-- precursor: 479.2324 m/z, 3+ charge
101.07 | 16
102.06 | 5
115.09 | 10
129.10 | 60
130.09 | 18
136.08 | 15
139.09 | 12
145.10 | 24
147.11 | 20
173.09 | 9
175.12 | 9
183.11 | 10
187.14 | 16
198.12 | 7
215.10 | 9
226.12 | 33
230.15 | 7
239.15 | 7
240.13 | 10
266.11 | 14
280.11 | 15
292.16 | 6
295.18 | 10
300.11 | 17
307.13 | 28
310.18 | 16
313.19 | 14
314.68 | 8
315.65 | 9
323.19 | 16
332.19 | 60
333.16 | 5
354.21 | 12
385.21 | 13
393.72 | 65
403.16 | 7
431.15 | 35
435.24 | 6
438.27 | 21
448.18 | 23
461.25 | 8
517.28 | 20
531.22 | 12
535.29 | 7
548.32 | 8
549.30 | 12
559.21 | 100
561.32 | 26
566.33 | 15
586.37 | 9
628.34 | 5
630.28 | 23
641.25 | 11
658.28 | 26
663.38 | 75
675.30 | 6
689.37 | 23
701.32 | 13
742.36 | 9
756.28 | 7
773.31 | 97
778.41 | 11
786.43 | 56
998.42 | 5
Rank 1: C[Pyro-carbamidomethyl]RMQVDPQKYK - 75%
Peak assignments: y1 at 147.11, y2 at 310.18, y3 at 438.27, y4 at 566.33, y5 at 663.38, y5^2 at 332.19, y6 at 778.41, b2 at 300.11, b3 at 431.15, b4 at 559.21, b4^2 at 280.11, b5 at 658.28, b6 at 773.31, b8 at 998.42, y1-H2O at 129.10, y1-NH3 at 130.09, y2-H2O at 292.16, y4-H2O at 548.32, y4-NH3 at 549.30, b5-NH3 at 641.25, b6-NH3 at 756.28, a3 at 403.16, a4 at 531.22, a5 at 630.28, int(PQ-CO) at 198.12, int(VD) at 215.10, int(PQ) at 226.12, int(PQK) at 354.21, int(PQKY) at 517.28, Imm-Q at 101.07, Imm-Y at 136.08

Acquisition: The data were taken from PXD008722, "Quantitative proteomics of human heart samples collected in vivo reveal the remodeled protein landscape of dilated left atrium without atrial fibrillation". Source organism: Homo sapiens. The sample: material: right atrium biopsy; clinical group: mitral valve regurgitation; fraction: 11. Protein digestion was performed with trypsin. Which instrument and fragmentation? Q Exactive and HCD.